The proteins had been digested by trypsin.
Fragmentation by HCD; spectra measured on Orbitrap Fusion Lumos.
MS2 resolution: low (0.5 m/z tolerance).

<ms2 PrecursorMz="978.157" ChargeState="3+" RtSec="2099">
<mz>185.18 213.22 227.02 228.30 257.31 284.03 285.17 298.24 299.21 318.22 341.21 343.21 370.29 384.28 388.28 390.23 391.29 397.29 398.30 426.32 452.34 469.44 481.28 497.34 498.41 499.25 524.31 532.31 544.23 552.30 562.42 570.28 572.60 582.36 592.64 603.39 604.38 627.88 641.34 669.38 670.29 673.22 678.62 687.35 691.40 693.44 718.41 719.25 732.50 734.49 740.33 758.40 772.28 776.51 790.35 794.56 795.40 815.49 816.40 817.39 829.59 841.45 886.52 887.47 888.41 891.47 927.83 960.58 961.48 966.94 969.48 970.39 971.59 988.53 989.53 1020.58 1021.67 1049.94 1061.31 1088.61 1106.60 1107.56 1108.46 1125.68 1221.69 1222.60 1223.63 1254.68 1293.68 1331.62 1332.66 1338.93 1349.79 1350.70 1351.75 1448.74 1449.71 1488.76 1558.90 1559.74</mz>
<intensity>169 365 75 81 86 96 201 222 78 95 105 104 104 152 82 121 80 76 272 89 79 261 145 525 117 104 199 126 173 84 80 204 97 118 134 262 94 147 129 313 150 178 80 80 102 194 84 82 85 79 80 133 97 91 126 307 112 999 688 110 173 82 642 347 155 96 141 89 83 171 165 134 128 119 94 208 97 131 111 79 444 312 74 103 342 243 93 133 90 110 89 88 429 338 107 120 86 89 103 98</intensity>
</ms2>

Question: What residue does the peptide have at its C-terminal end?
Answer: K, that is, lysine.

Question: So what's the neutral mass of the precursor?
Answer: The m/z less the proton mass (1.00728), all multiplied by 3, is 2931.449 Da.

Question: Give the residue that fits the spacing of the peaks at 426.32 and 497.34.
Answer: gap=71.02; residue=alanine (A); residue mass=71.04

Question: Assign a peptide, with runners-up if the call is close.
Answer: VIVGGAPVTPEYATEVGADGYAPDAGSAAVK (99%)

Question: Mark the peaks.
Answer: y(4) (388.28); y(6) (532.31); y(7) (603.39); y(8) (718.41); y(9) (815.49); y(10) (886.52); y(12) (1106.60); y(13) (1221.69); y(15) (1349.79); y(16) (1448.74); b(2) (213.22); b(5) (426.32); b(6) (497.34); b(8) (693.44); b(9) (794.56); b(11) (1020.58); b(13) (1254.68); y(4)-H2O (370.29); y(12)-H2O (1088.61); b(9)-H2O (776.51); a(2) (185.18); b(6) M+1 (498.41); y(7) M+1 (604.38); b(9) M+1 (795.40); y(10) M+1 (887.47); y(12) M+1 (1107.56); y(13) M+1 (1222.60); y(15) M+1 (1350.70); y(16) M+1 (1449.71)

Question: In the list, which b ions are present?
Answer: b2, b5, b6, b8, b9, b11 and b13.

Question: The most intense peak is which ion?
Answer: That peak, m/z 815.49, is y(9): the last 9 residues (PDAGSAAVK), charge 1+.

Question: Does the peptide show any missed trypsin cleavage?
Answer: The peptide contains none.